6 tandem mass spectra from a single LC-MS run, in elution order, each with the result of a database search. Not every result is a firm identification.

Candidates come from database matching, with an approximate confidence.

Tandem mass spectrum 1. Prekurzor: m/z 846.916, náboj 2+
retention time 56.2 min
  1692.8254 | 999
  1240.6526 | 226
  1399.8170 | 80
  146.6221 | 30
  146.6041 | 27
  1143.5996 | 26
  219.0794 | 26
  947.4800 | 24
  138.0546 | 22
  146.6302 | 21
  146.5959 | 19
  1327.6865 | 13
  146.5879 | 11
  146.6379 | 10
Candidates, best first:
- AM(+15.99)FSPPVSSGKNGPTSL | 0.90
Chemical formula: C73H117N19O25S; Backbone bonds with an ion: 5 of 16; Measured neutral mass: 1691.817 Da
What each peak is:
  1692.8254 | 999 (p)
  1240.6526 | 226 (y13)
  1399.8170 | 80 (n/a)
  146.6221 | 30 (n/a)
  146.6041 | 27 (n/a)
  1143.5996 | 26 (y12)
  219.0794 | 26 (b2)
  947.4800 | 24 (y10)
  138.0546 | 22 (n/a)
  146.6302 | 21 (n/a)
  146.5959 | 19 (n/a)
  1327.6865 | 13 (y14)
  146.5879 | 11 (n/a)
  146.6379 | 10 (n/a)

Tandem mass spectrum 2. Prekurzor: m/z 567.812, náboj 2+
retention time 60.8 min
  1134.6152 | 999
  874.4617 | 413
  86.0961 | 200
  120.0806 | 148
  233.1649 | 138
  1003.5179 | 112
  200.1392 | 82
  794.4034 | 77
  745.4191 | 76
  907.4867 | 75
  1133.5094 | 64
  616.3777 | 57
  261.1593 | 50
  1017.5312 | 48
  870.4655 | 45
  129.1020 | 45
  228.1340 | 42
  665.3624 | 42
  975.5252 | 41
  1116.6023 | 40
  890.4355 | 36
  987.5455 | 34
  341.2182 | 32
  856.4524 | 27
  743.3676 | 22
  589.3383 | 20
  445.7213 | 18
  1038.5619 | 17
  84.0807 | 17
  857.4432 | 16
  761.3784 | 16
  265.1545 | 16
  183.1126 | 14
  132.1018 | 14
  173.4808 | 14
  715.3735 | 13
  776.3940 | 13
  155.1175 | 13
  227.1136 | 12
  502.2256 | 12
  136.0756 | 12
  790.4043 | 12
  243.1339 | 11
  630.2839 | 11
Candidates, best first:
- FIEESRQLL | 0.99
Chemical formula: C51H83N13O16; Backbone bonds with an ion: 6 of 8; Measured neutral mass: 1133.609 Da
What each peak is:
  1134.6152 | 999 (p)
  874.4617 | 413 (y7)
  86.0961 | 200 (L/I immonium)
  120.0806 | 148 (F immonium)
  233.1649 | 138 (a2)
  1003.5179 | 112 (b8)
  200.1392 | 82 (n/a)
  794.4034 | 77 (n/a)
  745.4191 | 76 (y6)
  907.4867 | 75 (n/a)
  1133.5094 | 64 (n/a)
  616.3777 | 57 (y5)
  261.1593 | 50 (b2)
  1017.5312 | 48 (n/a)
  870.4655 | 45 (n/a)
  129.1020 | 45 (n/a)
  228.1340 | 42 (n/a)
  665.3624 | 42 (n/a)
  975.5252 | 41 (a8)
  1116.6023 | 40 (n/a)
  890.4355 | 36 (b7)
  987.5455 | 34 (y8)
  341.2182 | 32 (n/a)
  856.4524 | 27 (y7-H2O)
  743.3676 | 22 (n/a)
  589.3383 | 20 (n/a)
  445.7213 | 18 (b7²⁺)
  1038.5619 | 17 (n/a)
  84.0807 | 17 (n/a)
  857.4432 | 16 (y7-NH3)
  761.3784 | 16 (n/a)
  265.1545 | 16 (n/a)
  183.1126 | 14 (n/a)
  132.1018 | 14 (y1)
  173.4808 | 14 (n/a)
  715.3735 | 13 (n/a)
  776.3940 | 13 (n/a)
  155.1175 | 13 (n/a)
  227.1136 | 12 (n/a)
  502.2256 | 12 (internal EESR)
  136.0756 | 12 (n/a)
  790.4043 | 12 (n/a)
  243.1339 | 11 (internal IE)
  630.2839 | 11 (n/a)

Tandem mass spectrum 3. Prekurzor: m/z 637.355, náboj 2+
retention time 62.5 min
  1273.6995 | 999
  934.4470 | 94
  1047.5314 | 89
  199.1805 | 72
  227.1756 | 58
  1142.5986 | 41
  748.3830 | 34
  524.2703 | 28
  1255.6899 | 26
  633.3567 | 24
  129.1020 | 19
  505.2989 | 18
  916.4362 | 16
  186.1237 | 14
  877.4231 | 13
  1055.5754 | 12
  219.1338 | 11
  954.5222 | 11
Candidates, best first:
- LLLGEDGAGKTSL | 0.99
Chemical formula: C55H96N14O20; Backbone bonds with an ion: 9 of 12; Measured neutral mass: 1272.695 Da
What each peak is:
  1273.6995 | 999 (p)
  934.4470 | 94 (y10)
  1047.5314 | 89 (y11)
  199.1805 | 72 (a2)
  227.1756 | 58 (b2)
  1142.5986 | 41 (b12)
  748.3830 | 34 (y8)
  524.2703 | 28 (y11²⁺)
  1255.6899 | 26 (n/a)
  633.3567 | 24 (y7)
  129.1020 | 19 (n/a)
  505.2989 | 18 (y5)
  916.4362 | 16 (y10-H2O)
  186.1237 | 14 (n/a)
  877.4231 | 13 (y9)
  1055.5754 | 12 (b11)
  219.1338 | 11 (y2)
  954.5222 | 11 (b10)

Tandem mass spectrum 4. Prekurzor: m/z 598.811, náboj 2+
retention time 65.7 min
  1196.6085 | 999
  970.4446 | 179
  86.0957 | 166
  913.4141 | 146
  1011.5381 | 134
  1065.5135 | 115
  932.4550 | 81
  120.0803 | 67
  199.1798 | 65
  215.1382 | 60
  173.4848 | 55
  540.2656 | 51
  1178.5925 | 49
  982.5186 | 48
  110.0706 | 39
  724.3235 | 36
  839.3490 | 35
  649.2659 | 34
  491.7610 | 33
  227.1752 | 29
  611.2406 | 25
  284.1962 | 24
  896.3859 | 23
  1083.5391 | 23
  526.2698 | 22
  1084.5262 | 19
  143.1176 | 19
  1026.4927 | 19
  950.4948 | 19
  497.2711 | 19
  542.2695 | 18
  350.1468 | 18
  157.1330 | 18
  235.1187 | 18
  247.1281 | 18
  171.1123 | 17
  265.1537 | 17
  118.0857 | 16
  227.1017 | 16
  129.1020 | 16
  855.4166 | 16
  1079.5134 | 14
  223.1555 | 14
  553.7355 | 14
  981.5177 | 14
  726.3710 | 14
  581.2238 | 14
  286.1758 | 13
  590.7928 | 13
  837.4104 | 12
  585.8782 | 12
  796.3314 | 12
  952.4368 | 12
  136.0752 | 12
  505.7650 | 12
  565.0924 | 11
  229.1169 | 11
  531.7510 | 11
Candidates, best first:
- ILDETQHLDI | 0.99
Chemical formula: C52H85N13O19; Backbone bonds with an ion: 8 of 9; Measured neutral mass: 1195.607 Da
What each peak is:
  1196.6085 | 999 (p)
  970.4446 | 179 (y8)
  86.0957 | 166 (L/I immonium)
  913.4141 | 146 (n/a)
  1011.5381 | 134 (n/a)
  1065.5135 | 115 (b9)
  932.4550 | 81 (n/a)
  120.0803 | 67 (n/a)
  199.1798 | 65 (a2)
  215.1382 | 60 (n/a)
  173.4848 | 55 (n/a)
  540.2656 | 51 (n/a)
  1178.5925 | 49 (n/a)
  982.5186 | 48 (n/a)
  110.0706 | 39 (H immonium)
  724.3235 | 36 (n/a)
  839.3490 | 35 (n/a)
  649.2659 | 34 (n/a)
  491.7610 | 33 (n/a)
  227.1752 | 29 (b2)
  611.2406 | 25 (n/a)
  284.1962 | 24 (n/a)
  896.3859 | 23 (n/a)
  1083.5391 | 23 (y9)
  526.2698 | 22 (n/a)
  1084.5262 | 19 (n/a)
  143.1176 | 19 (n/a)
  1026.4927 | 19 (n/a)
  950.4948 | 19 (b8)
  497.2711 | 19 (y4)
  542.2695 | 18 (y9²⁺)
  350.1468 | 18 (n/a)
  157.1330 | 18 (n/a)
  235.1187 | 18 (n/a)
  247.1281 | 18 (y2)
  171.1123 | 17 (n/a)
  265.1537 | 17 (n/a)
  118.0857 | 16 (n/a)
  227.1017 | 16 (n/a)
  129.1020 | 16 (n/a)
  855.4166 | 16 (y7)
  1079.5134 | 14 (n/a)
  223.1555 | 14 (n/a)
  553.7355 | 14 (n/a)
  981.5177 | 14 (n/a)
  726.3710 | 14 (y6)
  581.2238 | 14 (n/a)
  286.1758 | 13 (n/a)
  590.7928 | 13 (n/a)
  837.4104 | 12 (b7)
  585.8782 | 12 (n/a)
  796.3314 | 12 (n/a)
  952.4368 | 12 (y8-H2O)
  136.0752 | 12 (n/a)
  505.7650 | 12 (n/a)
  565.0924 | 11 (n/a)
  229.1169 | 11 (y2-H2O)
  531.7510 | 11 (n/a)

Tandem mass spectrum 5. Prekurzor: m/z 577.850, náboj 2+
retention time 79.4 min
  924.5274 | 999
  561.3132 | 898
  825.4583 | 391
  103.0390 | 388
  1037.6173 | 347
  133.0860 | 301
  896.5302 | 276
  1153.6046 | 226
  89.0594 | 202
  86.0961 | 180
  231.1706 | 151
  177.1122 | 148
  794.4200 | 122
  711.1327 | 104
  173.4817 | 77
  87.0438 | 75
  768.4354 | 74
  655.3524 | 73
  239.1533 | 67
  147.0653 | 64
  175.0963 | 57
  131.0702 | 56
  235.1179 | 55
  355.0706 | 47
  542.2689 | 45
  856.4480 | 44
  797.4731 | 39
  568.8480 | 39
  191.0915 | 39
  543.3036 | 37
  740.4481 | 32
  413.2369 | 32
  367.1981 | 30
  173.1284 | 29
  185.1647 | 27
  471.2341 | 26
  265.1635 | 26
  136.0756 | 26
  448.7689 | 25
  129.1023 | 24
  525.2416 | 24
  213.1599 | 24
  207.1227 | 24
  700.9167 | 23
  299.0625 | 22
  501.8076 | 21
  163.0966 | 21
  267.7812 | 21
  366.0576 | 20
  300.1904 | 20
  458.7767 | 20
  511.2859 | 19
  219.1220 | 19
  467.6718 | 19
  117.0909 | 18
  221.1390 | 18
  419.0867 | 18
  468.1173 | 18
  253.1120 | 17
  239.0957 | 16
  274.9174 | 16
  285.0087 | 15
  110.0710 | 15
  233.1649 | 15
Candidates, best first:
- RQQEILGVLV | 0.95
Chemical formula: C51H91N15O15; Backbone bonds with an ion: 6 of 9; Measured neutral mass: 1153.685 Da
What each peak is:
  924.5274 | 999 (b8)
  561.3132 | 898 (n/a)
  825.4583 | 391 (b7)
  103.0390 | 388 (n/a)
  1037.6173 | 347 (b9)
  133.0860 | 301 (n/a)
  896.5302 | 276 (a8)
  1153.6046 | 226 (n/a)
  89.0594 | 202 (n/a)
  86.0961 | 180 (L/I immonium)
  231.1706 | 151 (y2)
  177.1122 | 148 (n/a)
  794.4200 | 122 (n/a)
  711.1327 | 104 (n/a)
  173.4817 | 77 (n/a)
  87.0438 | 75 (n/a)
  768.4354 | 74 (b6)
  655.3524 | 73 (b5)
  239.1533 | 67 (n/a)
  147.0653 | 64 (n/a)
  175.0963 | 57 (n/a)
  131.0702 | 56 (n/a)
  235.1179 | 55 (n/a)
  355.0706 | 47 (n/a)
  542.2689 | 45 (b4)
  856.4480 | 44 (n/a)
  797.4731 | 39 (n/a)
  568.8480 | 39 (p-H2O²⁺)
  191.0915 | 39 (n/a)
  543.3036 | 37 (n/a)
  740.4481 | 32 (n/a)
  413.2369 | 32 (b7²⁺)
  367.1981 | 30 (n/a)
  173.1284 | 29 (n/a)
  185.1647 | 27 (n/a)
  471.2341 | 26 (n/a)
  265.1635 | 26 (n/a)
  136.0756 | 26 (n/a)
  448.7689 | 25 (n/a)
  129.1023 | 24 (n/a)
  525.2416 | 24 (b4-NH3)
  213.1599 | 24 (y2-H2O)
  207.1227 | 24 (n/a)
  700.9167 | 23 (n/a)
  299.0625 | 22 (n/a)
  501.8076 | 21 (n/a)
  163.0966 | 21 (n/a)
  267.7812 | 21 (n/a)
  366.0576 | 20 (n/a)
  300.1904 | 20 (n/a)
  458.7767 | 20 (n/a)
  511.2859 | 19 (n/a)
  219.1220 | 19 (n/a)
  467.6718 | 19 (n/a)
  117.0909 | 18 (n/a)
  221.1390 | 18 (n/a)
  419.0867 | 18 (n/a)
  468.1173 | 18 (n/a)
  253.1120 | 17 (n/a)
  239.0957 | 16 (n/a)
  274.9174 | 16 (n/a)
  285.0087 | 15 (n/a)
  110.0710 | 15 (n/a)
  233.1649 | 15 (n/a)

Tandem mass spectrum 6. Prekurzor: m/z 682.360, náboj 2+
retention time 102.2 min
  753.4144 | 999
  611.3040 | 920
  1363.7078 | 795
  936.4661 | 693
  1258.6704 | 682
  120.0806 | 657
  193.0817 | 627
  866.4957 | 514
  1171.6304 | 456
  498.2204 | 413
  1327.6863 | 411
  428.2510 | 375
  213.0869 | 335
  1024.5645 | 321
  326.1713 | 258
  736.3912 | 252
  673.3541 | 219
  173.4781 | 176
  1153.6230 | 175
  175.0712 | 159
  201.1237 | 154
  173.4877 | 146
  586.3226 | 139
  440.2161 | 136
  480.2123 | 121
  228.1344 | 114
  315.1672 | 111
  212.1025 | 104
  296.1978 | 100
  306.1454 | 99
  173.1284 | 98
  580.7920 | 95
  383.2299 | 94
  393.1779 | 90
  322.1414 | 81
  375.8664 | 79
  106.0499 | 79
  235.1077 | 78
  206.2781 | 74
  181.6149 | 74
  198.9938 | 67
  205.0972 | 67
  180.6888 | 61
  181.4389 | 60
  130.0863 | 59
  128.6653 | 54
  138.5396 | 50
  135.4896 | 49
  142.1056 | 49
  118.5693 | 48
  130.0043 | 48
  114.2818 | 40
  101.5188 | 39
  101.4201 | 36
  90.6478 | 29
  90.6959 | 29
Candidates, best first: unidentified
Measured neutral mass: 1362.705 Da

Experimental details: Sample organism: Homo sapiens. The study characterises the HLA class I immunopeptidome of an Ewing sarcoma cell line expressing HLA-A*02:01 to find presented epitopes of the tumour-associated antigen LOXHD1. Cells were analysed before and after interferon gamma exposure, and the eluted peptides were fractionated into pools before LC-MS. Sample details: run type: fraction series; strain: SK-N-MC expressing HLA-A*02:01; material: cells; health: Ewing sarcoma; treatment: untreated; extract: HLA class I peptides (bb7.2 immunoprecipitation); fraction: 1. Sample preparation did not include digestion with a protease. Instrument used: Orbitrap Fusion.